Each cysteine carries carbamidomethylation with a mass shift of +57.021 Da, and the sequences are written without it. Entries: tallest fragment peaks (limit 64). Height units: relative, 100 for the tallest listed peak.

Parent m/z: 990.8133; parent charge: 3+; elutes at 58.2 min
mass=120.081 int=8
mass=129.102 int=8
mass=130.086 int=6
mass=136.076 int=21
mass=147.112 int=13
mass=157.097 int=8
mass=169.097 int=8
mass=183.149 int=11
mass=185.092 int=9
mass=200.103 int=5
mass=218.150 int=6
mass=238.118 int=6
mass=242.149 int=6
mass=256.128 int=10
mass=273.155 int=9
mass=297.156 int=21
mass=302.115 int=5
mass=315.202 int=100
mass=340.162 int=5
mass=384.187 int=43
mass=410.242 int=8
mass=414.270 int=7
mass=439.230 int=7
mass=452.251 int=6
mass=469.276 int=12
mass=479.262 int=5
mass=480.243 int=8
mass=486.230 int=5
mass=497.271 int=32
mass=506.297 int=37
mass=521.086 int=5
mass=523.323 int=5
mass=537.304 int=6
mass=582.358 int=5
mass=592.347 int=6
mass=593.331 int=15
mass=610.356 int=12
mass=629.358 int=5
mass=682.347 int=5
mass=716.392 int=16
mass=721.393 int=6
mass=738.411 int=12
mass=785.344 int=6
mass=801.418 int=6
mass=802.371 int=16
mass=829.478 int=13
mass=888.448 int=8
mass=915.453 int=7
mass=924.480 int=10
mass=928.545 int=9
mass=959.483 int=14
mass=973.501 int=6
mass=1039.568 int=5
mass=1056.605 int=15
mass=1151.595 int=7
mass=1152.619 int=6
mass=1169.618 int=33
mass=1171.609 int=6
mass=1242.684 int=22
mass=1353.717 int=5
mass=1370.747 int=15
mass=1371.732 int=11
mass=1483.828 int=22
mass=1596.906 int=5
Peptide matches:
1. FTDPQNVIEM[Oxidation]ATYSSTPIASTYYQVK [high]
Elemental formula: C133H200N30O45S
Calculated monoisotopic mass: 2969.4005 Da
Precursor error: +5.9 ppm
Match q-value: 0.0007
Order not fixed by the main ion series: F1-V7, E9-T16, P17-I18, T21-Y22, Y23-V25
Peaks accounted for: 120.081 -> immonium F, 129.102 -> y1-H2O, 130.086 -> y1-NH3, 136.076 -> immonium Y, 147.112 -> y1, 340.162 -> int. PQN, 439.230 -> int. PQNV, 480.243 -> y8(2+), 537.304 -> y4, 785.344 -> b7-NH3, 801.418 -> y6, 802.371 -> b7, 888.448 -> y7, 915.453 -> b8, 959.483 -> y8, 1151.595 -> y10-H2O, 1169.618 -> y10

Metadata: Cleavage enzyme: trypsin. Recorded with HCD fragmentation (instrument: Q Exactive).